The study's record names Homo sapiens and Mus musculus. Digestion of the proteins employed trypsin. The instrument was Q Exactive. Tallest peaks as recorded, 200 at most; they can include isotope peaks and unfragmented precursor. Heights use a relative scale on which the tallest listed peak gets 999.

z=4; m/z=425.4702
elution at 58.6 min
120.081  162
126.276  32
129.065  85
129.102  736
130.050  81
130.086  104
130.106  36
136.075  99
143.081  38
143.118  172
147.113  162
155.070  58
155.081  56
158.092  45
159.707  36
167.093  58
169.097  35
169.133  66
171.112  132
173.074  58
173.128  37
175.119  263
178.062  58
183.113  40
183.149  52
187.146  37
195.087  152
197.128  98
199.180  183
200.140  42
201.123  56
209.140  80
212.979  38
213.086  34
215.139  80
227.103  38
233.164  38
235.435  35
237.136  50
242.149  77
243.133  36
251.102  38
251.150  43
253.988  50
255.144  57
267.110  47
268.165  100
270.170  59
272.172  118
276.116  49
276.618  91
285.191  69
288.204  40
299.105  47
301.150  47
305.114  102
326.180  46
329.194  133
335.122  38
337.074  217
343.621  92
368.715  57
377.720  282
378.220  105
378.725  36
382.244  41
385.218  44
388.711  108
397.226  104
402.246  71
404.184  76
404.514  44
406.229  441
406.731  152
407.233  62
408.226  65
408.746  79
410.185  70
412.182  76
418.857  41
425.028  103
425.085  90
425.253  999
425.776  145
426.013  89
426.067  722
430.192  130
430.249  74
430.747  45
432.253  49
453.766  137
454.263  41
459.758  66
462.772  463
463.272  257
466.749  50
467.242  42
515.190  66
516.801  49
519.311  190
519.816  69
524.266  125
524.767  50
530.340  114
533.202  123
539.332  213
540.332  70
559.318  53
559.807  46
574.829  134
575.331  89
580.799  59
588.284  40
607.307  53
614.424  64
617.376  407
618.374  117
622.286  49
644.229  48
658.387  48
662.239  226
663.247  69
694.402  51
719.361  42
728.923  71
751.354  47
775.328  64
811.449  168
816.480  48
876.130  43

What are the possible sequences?
- KGDECELLGHSKNIR [99%]

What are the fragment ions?
| m/z | ion |
|---|---|
| 175.119 | y1 +R |
| 288.204 | y2 +I |
| 402.246 | y3 +N |
| 530.340 | y4 +K |
| 617.376 | y5 +S |
| 377.720 | y6(2+) +H |
| 811.449 | y7 +G |
| 406.229 | y7(2+) |
| 462.772 | y8(2+) +L |
| 519.311 | y9(2+) +L |
| 524.266 | y14(3+) |
| 301.150 | b3 +KGD |
| 430.192 | b4 +E |
| 533.202 | b5 +C |
| 267.110 | b5(2+) |
| 662.239 | b6 +E |
| 775.328 | b7 +L |
| 158.092 | y1-17 |
| 385.218 | y3-17 |
| 368.715 | y6-18(2+) |
| 397.226 | y7-18(2+) |
| 453.766 | y8-18(2+) |
| 574.829 | y10-18(2+) |
| 169.097 | b2-17 |
| 412.182 | b4-18 |
| 515.190 | b5-18 |
| 644.229 | b6-18 |
| 378.220 | y6(2+) iso1 |
| 378.725 | y6(2+) iso2 |
| 406.731 | y7(2+) iso1 |
| 407.233 | y7(2+) iso2 |
| 454.263 | y8-18(2+) iso1 |
| 463.272 | y8(2+) iso1 |
| 519.816 | y9(2+) iso1 |
| 575.331 | y10-18(2+) iso1 |
| 618.374 | y5 iso1 |
| 663.247 | b6 iso1 |

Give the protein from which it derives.
Elongation factor Tu, mitochondrial (TUFM, P49411, Homo sapiens), residues 289 to 303.

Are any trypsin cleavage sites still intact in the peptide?
2 skipped, after K1 and K12.

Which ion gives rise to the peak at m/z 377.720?
The ion observed at m/z 377.720 is y6(2+). It represents the last 6 residues (HSKNIR), charge 2+.